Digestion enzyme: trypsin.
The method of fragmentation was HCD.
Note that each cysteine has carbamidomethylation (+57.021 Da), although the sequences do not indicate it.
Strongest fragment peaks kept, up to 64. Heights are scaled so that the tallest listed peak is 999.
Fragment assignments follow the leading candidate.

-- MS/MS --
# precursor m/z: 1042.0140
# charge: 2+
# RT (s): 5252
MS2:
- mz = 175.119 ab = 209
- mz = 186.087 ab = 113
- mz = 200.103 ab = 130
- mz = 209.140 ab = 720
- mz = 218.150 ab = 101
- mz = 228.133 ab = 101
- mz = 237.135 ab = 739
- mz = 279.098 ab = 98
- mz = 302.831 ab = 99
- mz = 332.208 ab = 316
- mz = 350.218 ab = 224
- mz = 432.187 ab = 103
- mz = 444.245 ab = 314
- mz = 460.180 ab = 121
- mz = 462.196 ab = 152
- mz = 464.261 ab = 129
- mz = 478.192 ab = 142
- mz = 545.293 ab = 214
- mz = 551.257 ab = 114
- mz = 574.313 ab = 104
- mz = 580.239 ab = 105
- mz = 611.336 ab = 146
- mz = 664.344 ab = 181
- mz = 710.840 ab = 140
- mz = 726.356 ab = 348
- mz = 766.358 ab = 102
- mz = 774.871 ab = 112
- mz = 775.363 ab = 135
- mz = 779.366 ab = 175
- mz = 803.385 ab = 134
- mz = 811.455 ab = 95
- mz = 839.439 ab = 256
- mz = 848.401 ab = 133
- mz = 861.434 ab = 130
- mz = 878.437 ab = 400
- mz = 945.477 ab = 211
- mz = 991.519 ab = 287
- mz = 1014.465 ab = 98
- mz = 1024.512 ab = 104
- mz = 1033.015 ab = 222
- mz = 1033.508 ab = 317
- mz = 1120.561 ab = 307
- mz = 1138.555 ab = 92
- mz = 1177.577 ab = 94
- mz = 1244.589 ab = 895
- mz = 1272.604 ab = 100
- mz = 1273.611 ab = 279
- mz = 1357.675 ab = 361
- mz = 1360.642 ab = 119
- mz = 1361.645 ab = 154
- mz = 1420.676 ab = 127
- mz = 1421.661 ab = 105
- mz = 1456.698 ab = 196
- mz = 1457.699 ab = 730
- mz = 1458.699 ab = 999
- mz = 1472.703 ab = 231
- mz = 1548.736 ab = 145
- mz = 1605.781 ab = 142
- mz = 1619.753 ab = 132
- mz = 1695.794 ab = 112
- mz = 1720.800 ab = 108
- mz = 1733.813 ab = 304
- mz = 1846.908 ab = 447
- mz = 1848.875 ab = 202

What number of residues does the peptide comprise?
Its length is 17 residues.

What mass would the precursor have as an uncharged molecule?
The neutral mass is 2082.013 Da, from (m/z − 1.00728) × 2.

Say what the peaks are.
175.119: y1 | 209.140: a2 | 228.133: internal IN | 237.135: b2 | 332.208: b3-H2O | 350.218: b3 | 464.261: b4 | 574.313: y4 | 726.356: b6 | 839.439: b7 | 945.477: y7 | 1033.015: precursor-H2O²⁺ | 1033.508: precursor-NH3²⁺ | 1138.555: b10 | 1244.589: y10 | 1357.675: y11 | 1472.703: y12 | 1733.813: y14 | 1846.908: y15

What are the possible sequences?
HVINFDLPSDIEEYVHR (99%)

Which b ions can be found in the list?
b2, b3, b4, b6, b7 and b10.

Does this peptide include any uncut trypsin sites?
No, none.